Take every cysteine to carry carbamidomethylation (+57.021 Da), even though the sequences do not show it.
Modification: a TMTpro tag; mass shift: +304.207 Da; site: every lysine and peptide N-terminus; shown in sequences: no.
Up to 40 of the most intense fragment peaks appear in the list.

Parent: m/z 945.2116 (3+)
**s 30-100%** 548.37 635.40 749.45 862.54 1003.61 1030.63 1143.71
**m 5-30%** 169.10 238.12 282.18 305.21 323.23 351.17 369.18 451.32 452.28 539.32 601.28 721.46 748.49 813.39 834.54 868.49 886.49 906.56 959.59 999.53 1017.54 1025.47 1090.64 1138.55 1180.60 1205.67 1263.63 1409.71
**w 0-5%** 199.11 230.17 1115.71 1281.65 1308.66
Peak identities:
451.32,y1 +K
548.37,y2 +P
635.40,y3 +S
748.49,y4 +I
906.56,y6 +GT
1003.61,y7 +P
1090.64,y8 +S
1205.67,y9 +D
452.28,b1 +F
539.32,b2 +S
749.45,b4 +PI
862.54,b5 +L
959.59,b6 +P
1030.63,b7 +A
1143.71,b8 +L
721.46,a4
834.54,a5
1115.71,a8
169.10,internal PA
199.11,internal PT
282.18,internal LPA
601.28,internal PTSTVD
305.21,intact tag
Peptide call: FSPILPALPTSTVDSPGTISPK (confidence 99%)
Modified residues: only the fixed ones
Elemental formula: C118[13C]14H215N25[15N]4O38
Calculated monoisotopic mass: 2832.6134 Da
Mass error: -0.1 ppm
Bonds covered: 15 of 21
Protein match: non-specific serine/threonine protein kinase (SPEG, A0A9F5IYB1)
Position in protein: 3058-3079
Neutral mass: 2832.613 Da
Order taken from the database: P3-I4, P9-V13, G17-T18

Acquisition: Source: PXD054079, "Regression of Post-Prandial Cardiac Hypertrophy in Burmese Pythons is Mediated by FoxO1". Sample from Python bivittatus. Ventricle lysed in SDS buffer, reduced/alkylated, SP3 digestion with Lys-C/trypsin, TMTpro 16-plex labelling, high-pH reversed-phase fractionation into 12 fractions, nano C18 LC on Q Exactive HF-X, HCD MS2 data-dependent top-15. Sample details: material: heart ventricle tissue; mixed: pooled feeding timepoints (TMT multiplex). Proteins were subjected to digestion with trypsin. The data come from Q Exactive HF-X. These are deconvoluted peaks, so an ion of higher charge, the precursor included, can appear at its 1+ m/z.